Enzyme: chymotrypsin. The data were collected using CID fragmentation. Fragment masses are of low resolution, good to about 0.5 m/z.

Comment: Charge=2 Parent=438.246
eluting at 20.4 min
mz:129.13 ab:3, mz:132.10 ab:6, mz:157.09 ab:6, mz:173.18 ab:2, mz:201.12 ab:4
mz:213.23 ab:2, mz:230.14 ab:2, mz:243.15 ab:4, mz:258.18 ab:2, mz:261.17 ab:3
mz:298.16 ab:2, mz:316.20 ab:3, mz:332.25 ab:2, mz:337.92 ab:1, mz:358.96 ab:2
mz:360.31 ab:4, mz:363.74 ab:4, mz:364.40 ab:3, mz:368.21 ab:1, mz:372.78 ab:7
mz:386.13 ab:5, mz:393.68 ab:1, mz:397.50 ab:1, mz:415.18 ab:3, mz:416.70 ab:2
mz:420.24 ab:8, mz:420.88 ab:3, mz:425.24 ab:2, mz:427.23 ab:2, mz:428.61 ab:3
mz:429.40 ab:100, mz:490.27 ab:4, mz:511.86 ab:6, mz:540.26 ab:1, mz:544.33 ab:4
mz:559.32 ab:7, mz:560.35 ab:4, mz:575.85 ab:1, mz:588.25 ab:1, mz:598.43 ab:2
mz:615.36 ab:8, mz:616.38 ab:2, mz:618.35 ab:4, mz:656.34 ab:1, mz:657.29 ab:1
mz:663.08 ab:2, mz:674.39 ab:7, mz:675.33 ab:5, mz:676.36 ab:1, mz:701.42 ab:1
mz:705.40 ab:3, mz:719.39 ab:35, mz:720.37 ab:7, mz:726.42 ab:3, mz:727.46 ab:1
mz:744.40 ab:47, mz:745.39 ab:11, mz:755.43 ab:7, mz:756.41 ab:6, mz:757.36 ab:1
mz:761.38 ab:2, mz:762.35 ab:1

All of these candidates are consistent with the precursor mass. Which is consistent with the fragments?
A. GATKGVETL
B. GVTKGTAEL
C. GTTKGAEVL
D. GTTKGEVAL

Answer: B (GVTKGTAEL). Compare the matched b and y ions: 6 for A, 14 for B, 7 for C and 5 for D.

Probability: 99%
Annotated peaks: 132.10 y1; 261.17 y2; 332.25 y3; 490.27 y5; 618.35 y6; 719.39 y7; 157.09 b2; 258.18 b3; 544.33 b6; 615.36 b7; 744.40 b8; 243.15 y2-H2O; 726.42 b8-H2O; 129.13 a2; 429.40 p-H2O++; 616.38 b7 isotope; 720.37 y7 isotope; 745.39 b8 isotope